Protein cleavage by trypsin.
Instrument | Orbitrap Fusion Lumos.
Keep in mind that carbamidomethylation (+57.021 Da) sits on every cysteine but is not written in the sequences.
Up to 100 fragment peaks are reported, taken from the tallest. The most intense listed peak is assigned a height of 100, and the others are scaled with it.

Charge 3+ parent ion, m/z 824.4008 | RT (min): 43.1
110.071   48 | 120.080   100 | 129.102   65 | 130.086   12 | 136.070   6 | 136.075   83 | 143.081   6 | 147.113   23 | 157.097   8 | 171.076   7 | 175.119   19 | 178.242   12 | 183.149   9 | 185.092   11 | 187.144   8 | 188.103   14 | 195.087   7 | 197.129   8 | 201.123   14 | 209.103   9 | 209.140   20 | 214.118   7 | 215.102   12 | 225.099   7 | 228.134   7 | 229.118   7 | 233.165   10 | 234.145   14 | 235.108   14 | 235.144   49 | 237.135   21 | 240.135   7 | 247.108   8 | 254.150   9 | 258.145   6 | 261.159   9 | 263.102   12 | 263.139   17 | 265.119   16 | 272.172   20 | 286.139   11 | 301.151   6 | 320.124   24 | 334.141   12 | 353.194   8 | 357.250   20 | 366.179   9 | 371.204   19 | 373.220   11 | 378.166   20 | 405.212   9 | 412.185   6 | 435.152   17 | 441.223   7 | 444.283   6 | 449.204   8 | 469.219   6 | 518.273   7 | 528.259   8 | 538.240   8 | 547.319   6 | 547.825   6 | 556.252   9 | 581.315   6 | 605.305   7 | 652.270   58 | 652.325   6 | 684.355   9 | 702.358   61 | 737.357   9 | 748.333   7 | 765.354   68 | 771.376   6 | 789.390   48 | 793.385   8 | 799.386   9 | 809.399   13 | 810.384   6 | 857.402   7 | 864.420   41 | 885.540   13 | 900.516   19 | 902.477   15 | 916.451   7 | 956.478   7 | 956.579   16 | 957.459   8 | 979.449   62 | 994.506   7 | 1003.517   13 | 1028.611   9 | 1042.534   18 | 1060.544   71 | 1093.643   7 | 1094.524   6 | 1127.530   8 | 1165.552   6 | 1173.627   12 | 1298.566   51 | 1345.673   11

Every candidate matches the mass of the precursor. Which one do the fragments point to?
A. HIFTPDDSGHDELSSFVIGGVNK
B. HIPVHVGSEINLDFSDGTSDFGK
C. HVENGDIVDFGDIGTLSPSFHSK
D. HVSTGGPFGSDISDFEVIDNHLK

Option C: HVENGDIVDFGDIGTLSPSFHSK. Totals of matched b and y ions: 2 for A, 2 for B, 19 for C and 2 for D.

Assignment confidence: almost certain, 99%
Ions assigned: Imm-H at 110.071 | Imm-F at 120.080 | y1-18 at 129.102 | y1-17 at 130.086 | y1 at 147.113 | int. SP-28 at 157.097 | int. SP at 185.092 | int. LS at 201.123 | a2 at 209.140 | int. VD at 215.102 | int. HS at 225.099 | int. VE at 229.118 | y2 at 234.145 | int. SF at 235.108 | b2 at 237.135 | int. DF at 263.102 | int. GDI at 286.139 | int. DFG at 320.124 | y3-18 at 353.194 | b3 at 366.179 | y3 at 371.204 | int. DFGD at 435.152 | int. PSFH at 469.219 | y4 at 518.273 | int. PSFHS at 556.252 | y5 at 605.305 | b6 at 652.270 | y6 at 702.358 | a7 at 737.357 | b7-17 at 748.333 | b7 at 765.354 | y7-18 at 771.376 | y7 at 789.390 | b8 at 864.420 | y8 at 902.477 | b9 at 979.449 | y9 at 1003.517 | y10-18 at 1042.534 | y10 at 1060.544 | y11 at 1173.627 | b12 at 1298.566 | y13 at 1345.673
Looks chimeric with: EYGEDKVIAVCIHASALAVSPLK, charge 3, m/z 824.10; its peaks: y3 at 357.250 | y4 at 444.283 | y9 at 885.540 | y10 at 956.579 | y11 at 1093.643